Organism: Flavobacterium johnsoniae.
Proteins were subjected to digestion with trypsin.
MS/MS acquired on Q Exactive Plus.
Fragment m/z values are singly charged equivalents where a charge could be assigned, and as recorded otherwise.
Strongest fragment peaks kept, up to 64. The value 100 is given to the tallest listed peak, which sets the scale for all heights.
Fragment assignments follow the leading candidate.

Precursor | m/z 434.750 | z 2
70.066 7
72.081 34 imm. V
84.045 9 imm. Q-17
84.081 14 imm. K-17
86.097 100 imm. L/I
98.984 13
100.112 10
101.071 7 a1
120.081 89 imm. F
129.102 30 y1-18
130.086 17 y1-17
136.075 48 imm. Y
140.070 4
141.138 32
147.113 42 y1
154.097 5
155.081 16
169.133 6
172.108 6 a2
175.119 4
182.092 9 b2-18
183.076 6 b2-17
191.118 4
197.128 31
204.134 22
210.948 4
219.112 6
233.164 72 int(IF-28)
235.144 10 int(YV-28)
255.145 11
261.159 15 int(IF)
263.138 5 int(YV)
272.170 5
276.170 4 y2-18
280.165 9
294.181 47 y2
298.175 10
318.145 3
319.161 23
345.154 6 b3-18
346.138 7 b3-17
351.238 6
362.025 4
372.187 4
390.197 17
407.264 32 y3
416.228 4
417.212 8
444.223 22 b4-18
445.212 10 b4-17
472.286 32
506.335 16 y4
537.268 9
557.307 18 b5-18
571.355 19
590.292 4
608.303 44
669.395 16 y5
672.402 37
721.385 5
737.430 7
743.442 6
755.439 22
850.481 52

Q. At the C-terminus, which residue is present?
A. K (lysine).

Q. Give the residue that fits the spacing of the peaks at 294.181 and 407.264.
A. The difference is 113.083, which corresponds to leucine or isoleucine (L/I), residue mass 113.084.

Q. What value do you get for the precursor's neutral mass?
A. 867.485 Da = 2 × (m/z − 1.00728).

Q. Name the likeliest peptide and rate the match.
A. QAYVIFK
How sure: secure